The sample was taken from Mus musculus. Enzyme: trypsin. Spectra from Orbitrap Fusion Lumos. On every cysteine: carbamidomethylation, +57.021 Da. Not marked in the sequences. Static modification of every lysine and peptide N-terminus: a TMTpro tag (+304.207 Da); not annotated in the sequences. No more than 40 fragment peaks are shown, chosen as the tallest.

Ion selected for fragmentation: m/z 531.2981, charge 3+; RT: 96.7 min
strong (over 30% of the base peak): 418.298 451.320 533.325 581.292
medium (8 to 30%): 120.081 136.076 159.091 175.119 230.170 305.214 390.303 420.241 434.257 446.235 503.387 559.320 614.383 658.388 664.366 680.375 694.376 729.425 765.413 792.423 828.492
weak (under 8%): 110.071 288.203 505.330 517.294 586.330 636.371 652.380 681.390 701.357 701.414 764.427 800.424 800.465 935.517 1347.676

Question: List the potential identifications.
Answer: DLMQWYK (confident)

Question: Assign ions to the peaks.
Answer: 451.320 [y1], 614.383 [y2], 800.465 [y3], 420.241 [b1], 533.325 [b2], 664.366 [b3], 792.423 [b4], 505.330 [a2], 636.371 [a3], 764.427 [a4], 136.076 [Imm-Y], 159.091 [Imm-W], 305.214 [cleaved tag]

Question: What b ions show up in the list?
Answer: b1, b2, b3 and b4.

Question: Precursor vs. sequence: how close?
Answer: A theoretical m/z of 531.2981 puts the error at 0.0 ppm.

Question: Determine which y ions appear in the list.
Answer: y1, y2 and y3.

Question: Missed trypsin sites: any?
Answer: It has none.